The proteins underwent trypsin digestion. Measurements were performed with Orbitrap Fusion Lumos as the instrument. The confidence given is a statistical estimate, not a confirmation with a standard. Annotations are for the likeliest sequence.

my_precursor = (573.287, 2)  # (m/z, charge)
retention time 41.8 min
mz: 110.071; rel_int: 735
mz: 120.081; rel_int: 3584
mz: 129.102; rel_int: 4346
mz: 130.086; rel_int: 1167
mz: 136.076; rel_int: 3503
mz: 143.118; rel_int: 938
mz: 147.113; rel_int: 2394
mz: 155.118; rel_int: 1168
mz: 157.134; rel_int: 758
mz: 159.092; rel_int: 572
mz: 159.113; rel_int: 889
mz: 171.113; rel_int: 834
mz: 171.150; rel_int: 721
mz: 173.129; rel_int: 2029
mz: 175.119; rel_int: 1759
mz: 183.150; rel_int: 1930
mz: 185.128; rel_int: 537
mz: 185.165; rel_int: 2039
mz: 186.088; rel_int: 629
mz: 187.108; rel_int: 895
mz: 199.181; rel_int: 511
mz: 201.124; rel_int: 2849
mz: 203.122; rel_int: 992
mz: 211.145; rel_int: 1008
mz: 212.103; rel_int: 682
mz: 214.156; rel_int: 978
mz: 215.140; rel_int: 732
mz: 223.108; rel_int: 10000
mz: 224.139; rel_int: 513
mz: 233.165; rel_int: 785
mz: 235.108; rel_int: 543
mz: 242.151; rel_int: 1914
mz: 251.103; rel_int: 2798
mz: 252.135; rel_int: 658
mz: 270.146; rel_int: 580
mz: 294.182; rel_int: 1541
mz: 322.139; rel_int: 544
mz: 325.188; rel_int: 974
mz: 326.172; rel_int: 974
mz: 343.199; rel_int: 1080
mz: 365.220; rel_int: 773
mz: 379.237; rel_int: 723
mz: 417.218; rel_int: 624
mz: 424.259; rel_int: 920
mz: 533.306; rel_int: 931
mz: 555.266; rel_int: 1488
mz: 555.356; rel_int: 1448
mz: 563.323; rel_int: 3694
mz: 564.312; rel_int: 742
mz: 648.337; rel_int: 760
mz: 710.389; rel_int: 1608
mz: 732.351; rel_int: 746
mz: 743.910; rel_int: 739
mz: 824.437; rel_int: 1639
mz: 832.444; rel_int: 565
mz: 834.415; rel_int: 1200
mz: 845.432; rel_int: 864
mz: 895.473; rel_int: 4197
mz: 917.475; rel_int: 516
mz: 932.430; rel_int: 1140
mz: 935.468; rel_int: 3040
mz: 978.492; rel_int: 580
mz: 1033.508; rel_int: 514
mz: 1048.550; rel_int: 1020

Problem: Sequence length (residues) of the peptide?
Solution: It has 10 residues.

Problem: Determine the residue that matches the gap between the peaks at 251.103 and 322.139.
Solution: The two peaks differ by 71.036; this matches alanine (A), residue mass 71.037.

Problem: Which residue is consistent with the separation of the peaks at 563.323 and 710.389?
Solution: Taking the difference yields 147.066, in agreement with phenylalanine (F), residue mass 147.068.

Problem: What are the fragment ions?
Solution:
* 147.113 = y1
* 294.182 = y2
* 365.220 = y3
* 563.323 = y5
* 710.389 = y6
* 824.437 = y7
* 895.473 = y8
* 251.103 = b2
* 322.139 = b3
* 129.102 = y1-H2O
* 130.086 = y1-NH3
* 223.108 = a2
* 186.088 = int(AN)
* 235.108 = int(YA)
* 252.135 = int(PTA-H2O)
* 270.146 = int(PTA)
* 417.218 = int(FPTA)
* 120.081 = imm F
* 136.076 = imm Y

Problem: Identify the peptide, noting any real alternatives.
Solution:
1. SYANFPTAFK, confident, 99%

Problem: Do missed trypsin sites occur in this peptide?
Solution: No, none.

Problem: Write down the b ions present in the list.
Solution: b2 and b3.